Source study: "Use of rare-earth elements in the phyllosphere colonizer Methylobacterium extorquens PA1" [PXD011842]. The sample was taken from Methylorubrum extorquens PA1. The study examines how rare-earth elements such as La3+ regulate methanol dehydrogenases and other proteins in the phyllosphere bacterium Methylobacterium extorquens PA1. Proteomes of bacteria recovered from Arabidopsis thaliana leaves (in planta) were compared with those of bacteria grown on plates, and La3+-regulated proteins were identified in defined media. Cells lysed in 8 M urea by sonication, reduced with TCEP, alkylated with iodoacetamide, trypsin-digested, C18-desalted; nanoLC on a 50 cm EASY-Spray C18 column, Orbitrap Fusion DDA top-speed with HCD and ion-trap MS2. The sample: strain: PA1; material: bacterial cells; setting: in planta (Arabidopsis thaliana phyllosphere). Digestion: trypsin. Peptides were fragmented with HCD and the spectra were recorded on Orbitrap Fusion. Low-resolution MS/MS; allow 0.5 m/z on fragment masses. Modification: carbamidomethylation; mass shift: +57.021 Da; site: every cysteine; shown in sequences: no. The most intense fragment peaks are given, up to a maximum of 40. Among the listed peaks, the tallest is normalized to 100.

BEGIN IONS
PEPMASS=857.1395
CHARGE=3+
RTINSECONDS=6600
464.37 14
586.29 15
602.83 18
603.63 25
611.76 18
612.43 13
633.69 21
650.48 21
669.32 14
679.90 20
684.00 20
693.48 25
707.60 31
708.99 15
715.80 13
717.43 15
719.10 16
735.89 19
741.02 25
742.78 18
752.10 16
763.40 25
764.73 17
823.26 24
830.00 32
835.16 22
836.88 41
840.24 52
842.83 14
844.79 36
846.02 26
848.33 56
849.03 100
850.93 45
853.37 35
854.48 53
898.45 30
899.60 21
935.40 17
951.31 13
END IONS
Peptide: RLGLTAGASAPEVLVEEIIDAFAAR
Confidence: fairly confident, 90%
Not ruled out: none close
PTMs: none
Calculated mass: 2568.3912 Da
Cleavages seen: 5 of 24
What each peak is: y15^2 836.88, b10 898.45, y7 763.40, b10 13C 899.60, y6 650.48, y4 464.37, b7 669.32, y18^2 951.31, b6 or b13^2 612.43